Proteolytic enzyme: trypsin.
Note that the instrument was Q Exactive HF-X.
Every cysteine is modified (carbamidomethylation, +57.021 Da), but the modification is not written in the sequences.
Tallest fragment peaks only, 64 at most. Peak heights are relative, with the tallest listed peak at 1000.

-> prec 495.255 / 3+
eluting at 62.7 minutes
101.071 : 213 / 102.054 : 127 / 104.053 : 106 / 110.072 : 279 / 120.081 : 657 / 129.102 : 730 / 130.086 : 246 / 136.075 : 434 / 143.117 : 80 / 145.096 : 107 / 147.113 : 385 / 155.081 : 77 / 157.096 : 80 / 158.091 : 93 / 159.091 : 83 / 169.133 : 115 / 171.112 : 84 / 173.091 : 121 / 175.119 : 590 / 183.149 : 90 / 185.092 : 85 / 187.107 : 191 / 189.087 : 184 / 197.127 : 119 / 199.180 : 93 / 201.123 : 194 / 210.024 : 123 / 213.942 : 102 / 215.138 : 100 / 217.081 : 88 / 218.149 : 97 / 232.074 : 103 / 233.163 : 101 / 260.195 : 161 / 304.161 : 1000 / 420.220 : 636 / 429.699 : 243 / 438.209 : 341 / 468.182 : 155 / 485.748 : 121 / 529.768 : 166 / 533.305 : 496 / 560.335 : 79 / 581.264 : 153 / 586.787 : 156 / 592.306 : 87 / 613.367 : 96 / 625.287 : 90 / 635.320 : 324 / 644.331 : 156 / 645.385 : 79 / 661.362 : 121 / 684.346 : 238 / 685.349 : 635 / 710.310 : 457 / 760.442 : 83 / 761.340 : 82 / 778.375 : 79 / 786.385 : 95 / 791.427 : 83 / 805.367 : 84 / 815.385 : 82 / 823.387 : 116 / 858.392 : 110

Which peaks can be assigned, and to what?
y4: 420.22
y1: 175.12
y5: 533.31
b6: 710.31
immonium H: 110.07
immonium Q: 101.07
a2: 189.09
y6-NH3: 644.33
b4: 468.18
b5: 581.26
immonium E: 102.05
y6: 661.36
b7: 823.39
y1-NH3: 158.09
b2: 217.08

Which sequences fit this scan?
SENHIEIQLGTSR
Est. probability: 0.99
Other candidates: none

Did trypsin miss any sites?
None present.

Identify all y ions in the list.
y1, y4, y5 and y6.

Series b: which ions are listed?
b2, b4, b5, b6 and b7.